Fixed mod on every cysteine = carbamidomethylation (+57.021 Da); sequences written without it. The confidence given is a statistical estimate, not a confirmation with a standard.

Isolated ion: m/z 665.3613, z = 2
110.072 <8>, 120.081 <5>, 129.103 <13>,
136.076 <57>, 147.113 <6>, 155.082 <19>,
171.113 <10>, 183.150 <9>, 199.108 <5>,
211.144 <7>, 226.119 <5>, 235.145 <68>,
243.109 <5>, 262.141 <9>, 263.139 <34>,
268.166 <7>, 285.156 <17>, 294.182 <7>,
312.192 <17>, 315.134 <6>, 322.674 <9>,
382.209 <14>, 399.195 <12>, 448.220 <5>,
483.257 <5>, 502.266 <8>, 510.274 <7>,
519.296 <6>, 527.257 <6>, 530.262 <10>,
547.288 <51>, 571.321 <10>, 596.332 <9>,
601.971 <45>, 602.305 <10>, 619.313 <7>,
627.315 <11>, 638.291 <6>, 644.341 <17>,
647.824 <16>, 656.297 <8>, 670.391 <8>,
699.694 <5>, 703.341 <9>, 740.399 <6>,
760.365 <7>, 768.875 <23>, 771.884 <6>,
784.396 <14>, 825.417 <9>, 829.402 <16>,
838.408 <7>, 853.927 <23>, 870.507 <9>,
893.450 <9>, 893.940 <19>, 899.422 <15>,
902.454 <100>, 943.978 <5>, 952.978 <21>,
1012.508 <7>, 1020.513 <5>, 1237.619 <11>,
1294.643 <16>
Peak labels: y5 571.321; y6 670.391; y8 870.507; b2 199.108; a2 171.113; a3 285.156; imm. F 120.081
First choice: PTNFTVVPVEAR
Conf.: 0.75
Also possible: something unlisted (confidence 0.25)
Measured neutral mass: 1328.708 Da

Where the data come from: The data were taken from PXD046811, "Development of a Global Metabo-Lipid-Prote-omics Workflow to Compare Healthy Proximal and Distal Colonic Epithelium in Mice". Sample organism: Mus musculus. Recorded for this sample: genotype: wild type; health: healthy. Digested with trypsin. Spectra were acquired by HCD fragmentation; the instrument was Q Exactive HF-X.